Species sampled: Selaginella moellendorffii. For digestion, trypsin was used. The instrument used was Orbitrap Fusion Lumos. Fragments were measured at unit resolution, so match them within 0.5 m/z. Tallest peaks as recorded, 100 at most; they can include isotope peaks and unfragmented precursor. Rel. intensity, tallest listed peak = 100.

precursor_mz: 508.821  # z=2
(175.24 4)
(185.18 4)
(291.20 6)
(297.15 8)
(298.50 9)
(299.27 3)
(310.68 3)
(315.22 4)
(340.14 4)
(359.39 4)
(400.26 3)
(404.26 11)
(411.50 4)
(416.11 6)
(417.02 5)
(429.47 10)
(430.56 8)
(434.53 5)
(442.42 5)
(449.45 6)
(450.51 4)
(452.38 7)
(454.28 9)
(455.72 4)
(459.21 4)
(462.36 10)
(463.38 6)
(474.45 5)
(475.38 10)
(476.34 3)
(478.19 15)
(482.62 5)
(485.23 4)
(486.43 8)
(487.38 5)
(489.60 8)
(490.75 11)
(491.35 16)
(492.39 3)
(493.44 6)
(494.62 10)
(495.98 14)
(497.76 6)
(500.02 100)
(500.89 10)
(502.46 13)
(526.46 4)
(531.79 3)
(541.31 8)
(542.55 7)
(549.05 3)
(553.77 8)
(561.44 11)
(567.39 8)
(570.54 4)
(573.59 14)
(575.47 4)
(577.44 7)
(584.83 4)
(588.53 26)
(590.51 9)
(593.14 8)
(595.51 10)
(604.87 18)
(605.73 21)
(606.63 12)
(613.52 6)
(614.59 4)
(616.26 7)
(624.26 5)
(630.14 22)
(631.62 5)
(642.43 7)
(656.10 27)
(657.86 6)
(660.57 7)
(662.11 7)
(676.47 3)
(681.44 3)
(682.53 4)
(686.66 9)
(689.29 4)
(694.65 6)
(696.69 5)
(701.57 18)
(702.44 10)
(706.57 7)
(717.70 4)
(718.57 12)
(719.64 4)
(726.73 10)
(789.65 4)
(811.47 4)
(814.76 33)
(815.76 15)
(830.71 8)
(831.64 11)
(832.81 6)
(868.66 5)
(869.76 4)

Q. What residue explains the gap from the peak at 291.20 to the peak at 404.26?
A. Subtraction gives 113.06, which matches the residue mass of leucine or isoleucine (L/I) (113.08).

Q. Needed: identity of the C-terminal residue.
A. Lysine, written K.

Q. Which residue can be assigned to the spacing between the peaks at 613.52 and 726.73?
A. It works out to 113.21, which fits leucine or isoleucine (L/I) (residue mass 113.08).

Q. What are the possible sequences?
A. TTLLLALSGK
How sure: confident

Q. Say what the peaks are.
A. [(175.24, "a2"), (185.18, "b2-H2O"), (291.20, "y3"), (404.26, "y4"), (429.47, "b4"), (475.38, "y5"), (476.34, "y5 iso1"), (500.02, "parent-H2O++"), (570.54, "y6-H2O"), (588.53, "y6"), (595.51, "b6-H2O"), (613.52, "b6"), (701.57, "y7"), (702.44, "y7 iso1"), (726.73, "b7"), (814.76, "y8"), (815.76, "y8 iso1")]